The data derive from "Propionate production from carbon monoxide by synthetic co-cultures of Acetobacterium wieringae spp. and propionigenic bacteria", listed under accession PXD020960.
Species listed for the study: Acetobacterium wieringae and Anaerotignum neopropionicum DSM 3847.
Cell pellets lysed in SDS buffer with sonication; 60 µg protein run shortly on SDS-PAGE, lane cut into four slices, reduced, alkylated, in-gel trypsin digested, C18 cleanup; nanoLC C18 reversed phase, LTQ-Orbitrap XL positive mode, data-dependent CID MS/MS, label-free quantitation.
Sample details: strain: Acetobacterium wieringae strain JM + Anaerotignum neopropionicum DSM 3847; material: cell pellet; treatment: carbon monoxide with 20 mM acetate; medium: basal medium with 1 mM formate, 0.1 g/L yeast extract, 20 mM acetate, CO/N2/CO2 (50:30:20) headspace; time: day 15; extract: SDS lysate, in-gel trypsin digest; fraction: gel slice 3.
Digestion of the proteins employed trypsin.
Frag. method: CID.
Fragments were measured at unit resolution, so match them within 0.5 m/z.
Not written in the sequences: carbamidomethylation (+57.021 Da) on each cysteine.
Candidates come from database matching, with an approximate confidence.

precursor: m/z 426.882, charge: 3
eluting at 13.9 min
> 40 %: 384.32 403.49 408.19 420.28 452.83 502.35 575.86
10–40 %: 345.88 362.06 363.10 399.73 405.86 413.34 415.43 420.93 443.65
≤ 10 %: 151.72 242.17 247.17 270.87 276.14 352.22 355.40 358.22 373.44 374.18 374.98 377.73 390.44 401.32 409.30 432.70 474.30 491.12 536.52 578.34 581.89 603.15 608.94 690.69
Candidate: GAM[+15.9949]VVDCAGVKR, probability 0.99
Elemental formula: C51H91N17O17S2 | Theoretical neutral mass: 1277.6220 Da | Intensity explained: 59% | Species: Anaerotignum neopropionicum | Measured neutral mass: 1277.624 Da | Order taken from the database: C7-R12
Assignments: 502.35 = y9++ | 452.83 = y8++ | 384.32 = y3-H2O or y10+++ | 575.86 = y10++ | 403.49 = y7++ | 408.19 = y11+++ | 420.93 = prec-H2O+++ | 345.88 = y6++ | 474.30 = b5 | 276.14 = b3